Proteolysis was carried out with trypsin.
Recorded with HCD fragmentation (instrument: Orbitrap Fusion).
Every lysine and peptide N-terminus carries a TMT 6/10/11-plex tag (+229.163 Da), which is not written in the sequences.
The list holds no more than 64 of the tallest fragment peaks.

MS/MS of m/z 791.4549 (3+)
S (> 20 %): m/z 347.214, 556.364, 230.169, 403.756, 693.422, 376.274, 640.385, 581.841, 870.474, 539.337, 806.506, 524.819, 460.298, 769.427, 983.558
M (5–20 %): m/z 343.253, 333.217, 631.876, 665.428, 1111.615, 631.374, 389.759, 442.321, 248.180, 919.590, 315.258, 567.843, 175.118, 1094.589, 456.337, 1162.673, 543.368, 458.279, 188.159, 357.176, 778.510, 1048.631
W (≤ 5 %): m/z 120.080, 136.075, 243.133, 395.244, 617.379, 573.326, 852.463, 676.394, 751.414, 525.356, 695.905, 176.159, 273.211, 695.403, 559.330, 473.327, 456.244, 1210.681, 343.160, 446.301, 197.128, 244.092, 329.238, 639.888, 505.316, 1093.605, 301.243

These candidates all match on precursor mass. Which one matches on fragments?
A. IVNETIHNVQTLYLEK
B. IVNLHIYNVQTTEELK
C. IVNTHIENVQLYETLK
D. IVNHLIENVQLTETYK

Pick D, IVNHLIENVQLTETYK.

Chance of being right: 99%
Interpreted peaks: 376.274 = y1 +K, 539.337 = y2 +Y, 640.385 = y3 +T, 769.427 = y4 +E, 870.474 = y5 +T, 983.558 = y6 +L, 1111.615 = y7 +Q, 1210.681 = y8 +V, 343.253 = b1 +I, 442.321 = b2 +V, 556.364 = b3 +N, 693.422 = b4 +H, 347.214 = b4++, 806.506 = b5 +L, 403.756 = b5++, 919.590 = b6 +I, 460.298 = b6++, 1048.631 = b7 +E, 524.819 = b7++, 1162.673 = b8 +N, 581.841 = b8++, 631.374 = b9++ +V, 695.403 = b10++ +Q, 751.414 = y4-H2O, 852.463 = y5-H2O, 1093.605 = y7-H2O, 1094.589 = y7-NH3, 676.394 = b4-NH3, 395.244 = b5-NH3++, 573.326 = b8-NH3++, 315.258 = a1, 665.428 = a4, 778.510 = a5, 243.133 = int. IE, 244.092 = int. EN, 343.160 = int. ENV, 357.176 = int. IEN, 456.244 = int. IENV, 136.075 = Imm-Y, 230.169 = cleaved tag, 631.876 = b9++ isotope, 695.905 = b10++ isotope